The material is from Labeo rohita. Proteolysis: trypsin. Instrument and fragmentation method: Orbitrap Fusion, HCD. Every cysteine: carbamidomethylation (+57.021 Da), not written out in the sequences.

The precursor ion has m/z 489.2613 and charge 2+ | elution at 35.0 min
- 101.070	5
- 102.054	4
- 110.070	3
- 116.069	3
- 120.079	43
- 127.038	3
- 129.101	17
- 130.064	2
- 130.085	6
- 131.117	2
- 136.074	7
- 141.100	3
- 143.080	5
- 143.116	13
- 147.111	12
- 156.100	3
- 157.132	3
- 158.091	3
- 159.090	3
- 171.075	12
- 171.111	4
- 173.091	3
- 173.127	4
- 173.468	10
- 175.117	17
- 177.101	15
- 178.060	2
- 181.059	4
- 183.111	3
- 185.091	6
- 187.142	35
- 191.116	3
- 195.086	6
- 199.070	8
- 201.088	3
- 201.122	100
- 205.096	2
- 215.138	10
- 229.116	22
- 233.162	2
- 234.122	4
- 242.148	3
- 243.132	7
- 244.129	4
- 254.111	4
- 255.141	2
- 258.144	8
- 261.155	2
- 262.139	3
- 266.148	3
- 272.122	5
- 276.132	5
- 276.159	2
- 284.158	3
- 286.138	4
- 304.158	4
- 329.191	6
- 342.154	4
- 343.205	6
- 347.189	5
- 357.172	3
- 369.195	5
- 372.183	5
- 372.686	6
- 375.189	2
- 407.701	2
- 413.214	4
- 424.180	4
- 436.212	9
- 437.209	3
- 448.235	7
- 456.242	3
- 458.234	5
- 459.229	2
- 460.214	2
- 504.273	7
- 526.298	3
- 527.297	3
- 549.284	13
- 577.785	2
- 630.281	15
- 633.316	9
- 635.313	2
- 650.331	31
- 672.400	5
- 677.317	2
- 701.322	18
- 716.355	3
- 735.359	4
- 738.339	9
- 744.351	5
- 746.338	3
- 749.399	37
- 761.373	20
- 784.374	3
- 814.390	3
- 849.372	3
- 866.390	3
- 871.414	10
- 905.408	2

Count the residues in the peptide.
The peptide is 9 residues long.

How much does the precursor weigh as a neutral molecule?
976.508 Da, the result of (m/z minus 1.00728) times 2.

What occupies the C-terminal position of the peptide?
Lysine, symbol K.

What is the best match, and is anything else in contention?
DIVTTTAEK
Chance of being right: 99%

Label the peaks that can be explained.
- a2, 201.122
- y7, 749.399
- y6, 650.331
- b2, 229.116
- y1-H2O, 129.101
- y5, 549.284
- y1, 147.111
- y2-H2O, 258.144
- y4, 448.235
- y1-NH3, 130.085
- y3, 347.189
- Imm-E, 102.054

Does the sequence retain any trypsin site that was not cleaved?
Missed cleavages: none.

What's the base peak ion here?
The ion observed at m/z 201.122 is a2. It represents the first 2 residues (DI), charge 1+, minus CO.

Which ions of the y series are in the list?
y1, y3, y4, y5, y6 and y7.

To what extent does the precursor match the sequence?
The computed m/z is 489.2611; the error is therefore +0.4 ppm.